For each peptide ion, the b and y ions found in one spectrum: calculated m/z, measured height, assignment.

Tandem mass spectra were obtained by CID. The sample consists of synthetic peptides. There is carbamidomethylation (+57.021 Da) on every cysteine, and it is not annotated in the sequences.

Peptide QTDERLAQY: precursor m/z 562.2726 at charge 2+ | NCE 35
182.081 21 y1
230.114 4 b2
310.140 26 y2
315.646 1 b5^2+
345.140 2 b3
372.188 1 b6^2+
381.177 10 y3
390.206 4 y6^2+
407.706 6 b7^2+
447.719 1 y7^2+
471.736 100 b8^2+
474.183 1 b4
494.261 6 y4
498.243 1 y8^2+
630.284 4 b5
650.362 9 y5
743.368 9 b6
779.405 19 y6
814.405 29 b7
894.432 19 y7
942.464 6 b8
995.479 2 y8

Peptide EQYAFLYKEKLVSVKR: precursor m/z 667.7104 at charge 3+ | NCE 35
201.645 1 y3^2+
245.161 2 y4^2+
258.108 3 b2
294.695 1 y5^2+
303.214 1 y2
351.237 11 y6^2+
402.282 3 y3
415.285 6 y7^2+
421.172 2 b3
479.806 5 y8^2+
489.314 23 y4
492.209 1 b4
522.263 1 b8^2+
543.853 16 y9^2+
588.383 55 y5
625.385 29 y10^2+
639.277 11 b5
681.927 41 y11^2+
701.467 22 y6
707.374 4 b11^2+
752.361 3 b6
755.461 71 y12^2+
756.909 10 b12^2+
790.980 47 y13^2+
800.424 2 b13^2+
829.562 3 y7
872.511 100 y14^2+
914.006 7 b15^2+
915.425 3 b7
936.541 1 y15^2+
958.604 4 y8
1043.520 1 b8
1086.699 1 y9
1172.562 1 b9
1300.657 1 b10

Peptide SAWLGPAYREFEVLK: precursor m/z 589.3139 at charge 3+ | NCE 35
260.197 1 y2
318.192 1 y5^2+
345.156 22 b3
359.265 1 y3
458.240 22 b4
488.308 1 y4
501.761 1 b9^2+
515.261 4 b5
542.295 1 y8^2+
566.283 1 b10^2+
577.814 2 y9^2+
612.314 1 b6
626.340 12 y10^2+
635.376 1 y5
639.817 1 b11^2+
654.851 100 y11^2+
683.351 4 b7
704.338 1 b12^2+
711.393 50 y12^2+
753.872 1 b13^2+
764.419 1 y6
804.433 84 y13^2+
810.414 1 b14^2+
839.951 1 y14^2+
846.414 1 b8
920.520 1 y7
1083.583 1 y8
1308.695 1 y11

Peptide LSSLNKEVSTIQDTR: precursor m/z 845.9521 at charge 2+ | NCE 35
276.167 45 y2
288.155 1 b3
391.194 5 y3
401.239 2 b4
436.248 1 b8^2+
460.246 1 y8^2+
515.282 5 b5
519.252 17 y4
530.288 3 b10^2+
588.815 5 y10^2+
632.336 14 y5
643.377 9 b6
645.836 7 y11^2+
702.378 8 y12^2+
708.372 1 b13^2+
733.384 20 y6
745.894 16 y13^2+
772.420 27 b7
789.410 14 y14^2+
820.416 90 y7
871.488 21 b8
919.484 79 y8
958.520 7 b9
1048.527 100 y9
1059.568 7 b10
1172.652 10 b11
1176.622 32 y10
1290.665 23 y11
1300.711 4 b12
1403.749 1 y12
1415.738 55 b13
1490.781 2 y13
1516.785 3 b14
1577.813 1 y14

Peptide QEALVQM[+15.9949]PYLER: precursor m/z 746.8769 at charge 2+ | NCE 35
258.108 6 b2
304.162 9 y2
329.146 10 b3
412.702 1 y6^2+
417.246 9 y3
442.230 12 b4
476.731 4 y7^2+
526.266 9 y8^2+
541.298 17 b5
580.309 4 y4
582.808 10 y9^2+
618.326 14 y10^2+
669.357 9 b6
677.362 98 y5
682.848 7 y11^2+
816.392 20 b7
824.397 52 y6
913.445 1 b8
952.456 100 y7
1051.524 60 y8
1076.508 4 b9
1164.608 13 y9
1189.592 6 b10
1235.645 15 y10
1318.635 4 b11
1364.688 1 y11

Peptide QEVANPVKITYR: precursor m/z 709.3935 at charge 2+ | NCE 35
258.108 5 b2
338.182 4 y2
357.177 8 b3
428.214 3 b4
438.769 5 y7^2+
439.230 30 y3
490.282 1 b9^2+
495.790 9 y8^2+
531.309 12 y9^2+
542.257 6 b5
552.314 27 y4
580.843 32 y10^2+
622.338 5 b11^2+
639.310 2 b6
645.364 16 y11^2+
680.409 24 y5
738.378 3 b7
779.477 5 y6
866.473 1 b8
876.530 100 y7
979.557 7 b9
990.573 34 y8
1061.610 34 y9
1080.605 2 b10
1160.679 17 y10
1243.668 3 b11
1289.721 1 y11

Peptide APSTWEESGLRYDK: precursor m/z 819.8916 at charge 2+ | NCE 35
256.129 1 b3
262.140 3 y2
357.177 6 b4
425.203 16 y3
484.246 1 y8^2+
543.256 8 b5
548.767 2 y9^2+
581.304 24 y4
607.794 17 b11^2+
641.807 9 y10^2+
672.299 13 b6
689.325 6 b12^2+
692.331 54 y11^2+
694.388 10 y5
735.847 78 y12^2+
746.839 73 b13^2+
751.410 29 y6
784.373 100 y13^2+
801.341 68 b7
838.442 56 y7
888.373 3 b8
945.395 2 b9
967.484 59 y8
1058.479 7 b10
1096.527 60 y9
1214.580 33 b11
1282.606 34 y10
1377.643 10 b12
1383.654 13 y11
1470.686 20 y12
1492.670 32 b13
1567.739 1 y13